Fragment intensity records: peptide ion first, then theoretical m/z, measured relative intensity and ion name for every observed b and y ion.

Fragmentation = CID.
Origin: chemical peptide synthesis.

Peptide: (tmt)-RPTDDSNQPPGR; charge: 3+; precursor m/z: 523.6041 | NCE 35
1. 407.716;999 [b5^2]
2. 350.203;490 [b4^2]
3. 572.283;420 [b8^2]
4. 755.379;330 [y7]
5. 508.254;310 [b7^2]
6. 426.246;270 [y4]
7. 870.406;120 [y8]
8. 697.847;90 [b11^2]
9. 493.220;70 [y9^2]
10. 554.305;70 [y5]
11. 451.232;60 [b6^2]
12. 329.193;50 [y3]
13. 175.119;40 [y1]
14. 668.347;40 [y6]
15. 386.271;30 [b1]
16. 483.324;30 [b2]
17. 620.810;30 [b9^2]
18. 669.336;30 [b10^2]
19. 213.627;20 [y4^2]
20. 292.690;20 [b3^2]
21. 592.271;20 [y11^2]
22. 699.399;20 [b4]
23. 193.639;10 [b1^2]
24. 232.140;10 [y2]
25. 334.677;10 [y6^2]
26. 543.744;10 [y10^2]
27. 814.426;10 [b5]
28. 1015.501;10 [b7]
29. 1143.559;10 [b8]

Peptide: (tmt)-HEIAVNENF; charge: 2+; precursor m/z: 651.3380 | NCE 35
1. 568.799;999 [b8^2]
2. 779.461;370 [b5]
3. 511.777;170 [b7^2]
4. 1022.547;140 [b7]
5. 609.356;130 [b3]
6. 680.393;120 [b4]
7. 523.215;100 [y4]
8. 893.504;100 [b6]
9. 447.256;70 [b6^2]
10. 280.129;60 [y2]
11. 496.272;40 [b2]
12. 693.320;40 [y6]
13. 622.283;30 [y5]
14. 340.700;20 [b4^2]
15. 367.229;20 [b1]
16. 390.234;20 [b5^2]
17. 409.172;20 [y3]
18. 806.404;20 [y7]

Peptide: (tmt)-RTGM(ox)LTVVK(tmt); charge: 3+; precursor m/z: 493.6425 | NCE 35
1. 475.344;999 [y2]
2. 487.319;833 [b2]
3. 376.276;500 [y1]
4. 574.413;500 [y3]
5. 453.257;166 [b6^2]
6. 675.460;166 [y4]

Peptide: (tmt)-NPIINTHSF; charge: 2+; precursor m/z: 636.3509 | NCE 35
1. 554.350;999 [b3]
2. 510.295;320 [b7^2]
3. 882.525;310 [b6]
4. 667.434;150 [b4]
5. 781.477;150 [b5]
6. 605.268;140 [y5]
7. 390.177;70 [y3]
8. 344.213;60 [b1]
9. 928.489;50 [y8]
10. 491.225;30 [y4]
11. 718.352;30 [y6]
12. 253.118;20 [y2]
13. 1019.584;20 [b7]

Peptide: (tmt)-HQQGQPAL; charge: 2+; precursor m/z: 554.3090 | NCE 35
1. 808.426;999 [b5]
2. 488.762;779 [b7^2]
3. 300.192;460 [y3]
4. 404.717;420 [b5^2]
5. 453.243;170 [b6^2]
6. 367.229;50 [b1]
7. 623.346;50 [b3]
8. 495.288;40 [b2]
9. 680.368;30 [b4]
10. 203.139;20 [y2]
11. 613.330;20 [y6]
12. 741.389;20 [y7]
13. 428.250;10 [y4]

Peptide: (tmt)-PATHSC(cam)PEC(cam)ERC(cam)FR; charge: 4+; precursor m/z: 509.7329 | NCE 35
1. 700.779;999 [y10^2]
2. 577.247;719 [y8^2]
3. 657.263;340 [y9^2]
4. 499.308;220 [b3]
5. 464.200;170 [y6^2]
6. 482.218;140 [y3]
7. 362.203;130 [b5^2]
8. 318.687;110 [b4^2]
9. 442.218;110 [b6^2]
10. 621.271;100 [b13^3]
11. 319.663;90 [y4^2]
12. 398.260;90 [b2]
13. 546.891;70 [y12^3]
14. 636.367;70 [b4]
15. 555.266;60 [b8^2]
16. 309.802;50 [y6^3]
17. 490.745;50 [b7^2]
18. 769.308;50 [y11^2]
19. 528.721;30 [y7^2]
20. 385.167;20 [y8^3]
21. 438.511;20 [y9^3]
22. 467.522;20 [y10^3]
23. 513.208;20 [y11^3]
24. 572.248;20 [b12^3]
25. 635.281;20 [b9^2]
26. 638.319;20 [y4]
27. 699.803;20 [b10^2]
28. 175.119;10 [y1]
29. 322.187;10 [y2]
30. 723.399;10 [b5]
31. 855.351;10 [y13^2]
32. 883.429;10 [b6]

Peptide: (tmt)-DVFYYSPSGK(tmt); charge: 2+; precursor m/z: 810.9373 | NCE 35
1. 617.382;999 [y4]
2. 704.414;879 [y5]
3. 867.477;789 [y6]
4. 754.397;749 [b4]
5. 917.461;669 [b5]
6. 591.334;649 [b3]
7. 1004.493;589 [b6]
8. 1030.541;589 [y7]
9. 1177.609;549 [y8]
10. 345.197;430 [b1]
11. 444.266;380 [b2]
12. 1276.677;210 [y9]
13. 433.297;120 [y2]
14. 520.329;80 [y3]
15. 376.276;60 [y1]
16. 1188.578;50 [b8]
17. 1245.599;30 [b9]
18. 434.242;20 [y6^2]

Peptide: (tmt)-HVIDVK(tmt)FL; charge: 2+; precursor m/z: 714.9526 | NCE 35
1. 735.497;999 [y4]
2. 694.409;979 [b4]
3. 963.608;609 [y6]
4. 1062.676;509 [y7]
5. 367.229;410 [b1]
6. 466.298;410 [b2]
7. 575.871;400 [b6^2]
8. 649.405;340 [b7^2]
9. 850.524;330 [y5]
10. 636.428;310 [y3]
11. 579.382;200 [b3]
12. 793.477;120 [b5]
13. 368.252;50 [y4^2]

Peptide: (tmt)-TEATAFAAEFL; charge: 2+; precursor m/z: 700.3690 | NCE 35
1. 1121.568;999 [b9]
2. 921.488;785 [b7]
3. 632.345;642 [b4]
4. 279.170;428 [y2]
5. 550.287;357 [y5]
6. 992.525;357 [b8]
7. 850.451;285 [b6]
8. 479.250;214 [y4]
9. 408.213;143 [y3]
10. 531.298;143 [b3]
11. 869.440;143 [y8]
12. 768.393;71 [y7]

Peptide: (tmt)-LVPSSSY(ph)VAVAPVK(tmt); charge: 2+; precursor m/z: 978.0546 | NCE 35
1. 442.323;999 [b2]
2. 1513.786;989 [y12]
3. 572.397;959 [y3]
4. 643.434;759 [y4]
5. 1383.712;559 [b11]
6. 1312.675;480 [b10]
7. 343.254;440 [b1]
8. 376.276;410 [y1]
9. 813.540;250 [y6]
10. 912.608;170 [y7]
11. 1416.734;170 [y11]
12. 742.502;160 [y5]
13. 1213.607;150 [b9]
14. 1612.855;120 [y13]
15. 1579.833;110 [b13]
16. 626.407;100 [b4]
17. 713.440;100 [b5]
18. 1142.570;100 [b8]
19. 1329.702;100 [y10]
20. 1242.670;70 [y9]
21. 475.344;60 [y2]
22. 757.397;60 [y12^2]
23. 800.472;60 [b6]
24. 806.931;60 [y13^2]
25. 1155.638;60 [y8]
26. 1043.501;50 [b7]
27. 539.375;40 [b3]
28. 665.354;30 [y10^2]
29. 708.870;20 [y11^2]
30. 1480.765;20 [b12]
31. 456.808;10 [y7^2]
32. 578.322;10 [y8^2]

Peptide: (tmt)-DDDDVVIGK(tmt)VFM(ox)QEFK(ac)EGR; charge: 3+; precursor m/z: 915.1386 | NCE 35
1. 888.415;999 [b6]
2. 1285.148;969 [b18^2]
3. 690.278;769 [b4]
4. 757.927;749 [b10^2]
5. 1027.569;649 [y15^2]
6. 1001.499;639 [b7]
7. 1085.082;609 [y16^2]
8. 871.958;539 [y12^2]
9. 831.461;519 [b11^2]
10. 708.393;500 [b9^2]
11. 1256.638;470 [b17^2]
12. 575.251;460 [b3]
13. 1142.596;450 [y17^2]
14. 678.357;440 [y5]
15. 1033.529;340 [b14^2]
16. 345.197;310 [b1]
17. 460.224;300 [b2]
18. 789.346;270 [b5]
19. 807.400;270 [y6]
20. 935.458;270 [y7]
21. 978.035;260 [y14^2]
22. 1107.064;250 [b15^2]
23. 1192.116;210 [b16^2]
24. 969.008;170 [b13^2]
25. 1229.562;160 [y9]
26. 468.233;150 [y7^2]
27. 1200.109;150 [y18^2]
28. 928.501;140 [y13^2]
29. 904.979;90 [b12^2]
30. 361.183;70 [y3]
31. 531.289;70 [y4]
32. 1058.520;70 [b8]
33. 1082.494;70 [y8]
34. 843.448;50 [y11^2]
35. 1328.630;50 [y10]
36. 1742.910;40 [y12]
37. 615.285;20 [y9^2]
38. 1415.778;20 [b9]
39. 1661.915;20 [b11]
40. 1514.847;10 [b10]
41. 1808.950;10 [b12]

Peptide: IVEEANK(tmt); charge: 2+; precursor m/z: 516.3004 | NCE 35
1. 490.319;999 [y2]
2. 410.224;490 [y5^2]
3. 819.441;470 [y5]
4. 376.276;460 [y1]
5. 561.356;430 [y3]
6. 542.282;390 [b5]
7. 690.398;350 [y4]
8. 471.245;320 [b4]
9. 213.160;260 [b2]
10. 656.325;170 [b6]
11. 342.202;130 [b3]
12. 459.758;60 [y6^2]
13. 345.703;30 [y4^2]